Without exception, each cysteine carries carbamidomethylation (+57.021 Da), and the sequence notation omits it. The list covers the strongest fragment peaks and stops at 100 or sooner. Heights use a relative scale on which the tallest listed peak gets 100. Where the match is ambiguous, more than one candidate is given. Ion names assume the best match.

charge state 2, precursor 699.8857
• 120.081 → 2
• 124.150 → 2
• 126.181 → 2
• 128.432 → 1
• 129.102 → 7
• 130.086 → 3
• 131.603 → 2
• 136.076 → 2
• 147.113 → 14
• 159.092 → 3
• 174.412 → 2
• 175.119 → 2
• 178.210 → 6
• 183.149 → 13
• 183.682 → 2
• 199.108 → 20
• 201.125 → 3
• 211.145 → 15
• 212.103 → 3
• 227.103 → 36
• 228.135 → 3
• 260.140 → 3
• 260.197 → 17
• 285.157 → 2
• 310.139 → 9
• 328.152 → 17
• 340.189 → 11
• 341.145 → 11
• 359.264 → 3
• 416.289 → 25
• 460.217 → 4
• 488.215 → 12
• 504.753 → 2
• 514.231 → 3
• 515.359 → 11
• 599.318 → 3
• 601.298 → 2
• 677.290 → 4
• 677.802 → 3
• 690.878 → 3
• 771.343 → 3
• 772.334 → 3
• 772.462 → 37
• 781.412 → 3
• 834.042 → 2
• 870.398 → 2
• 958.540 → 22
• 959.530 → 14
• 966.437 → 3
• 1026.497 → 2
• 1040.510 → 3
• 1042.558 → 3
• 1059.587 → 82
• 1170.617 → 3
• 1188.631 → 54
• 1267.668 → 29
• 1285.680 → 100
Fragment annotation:
147.113: y(1)
260.197: y(2)
359.264: y(3)
416.289: y(4)
515.359: y(5)
772.462: y(7)
958.540: y(8)
1059.587: y(9)
1188.631: y(10)
1285.680: y(11)
211.145: b(2)
340.189: b(3)
1040.510: b(9)
129.102: y(1)-18
130.086: y(1)-17
1042.558: y(9)-17
1170.617: y(10)-18
1267.668: y(11)-18
183.149: a(2)
690.878: precursor-18^2+
199.108: internal PE-28
227.103: internal PE
228.135: internal QV
285.157: internal QVG
310.139: internal PET-18
328.152: internal PET
514.231: internal PETW
159.092: imm(W)
Suggested sequence: LPETWEQVGVLK, confident, 99%
Chemical formula: C65H103N15O19
Monoisotopic mass: 1397.7555 Da
Mass error: +1.0 ppm
Cleavages seen: 10 of 11
Protein: Uncharacterized protein LOC113498787 (LOC113498787, A0A7E5W2J8)
Location: 367-378
Species: Trichoplusia ni
Precursor neutral mass: 1397.757 Da

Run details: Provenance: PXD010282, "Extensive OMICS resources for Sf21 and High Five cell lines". Species in the dataset: Spodoptera frugiperda and Trichoplusia ni. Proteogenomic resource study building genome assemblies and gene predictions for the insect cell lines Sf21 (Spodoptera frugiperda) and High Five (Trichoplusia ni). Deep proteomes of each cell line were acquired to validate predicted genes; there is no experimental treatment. The sample: strain: High Five; material: cells; extract: tryptic peptides, high pH reversed-phase prefractionated; method: MaxQuant Andromeda peak list, HCD FTMS. The sample was digested using trypsin. Multiply charged fragments may be listed at their singly charged m/z, since the data were charge-deconvoluted.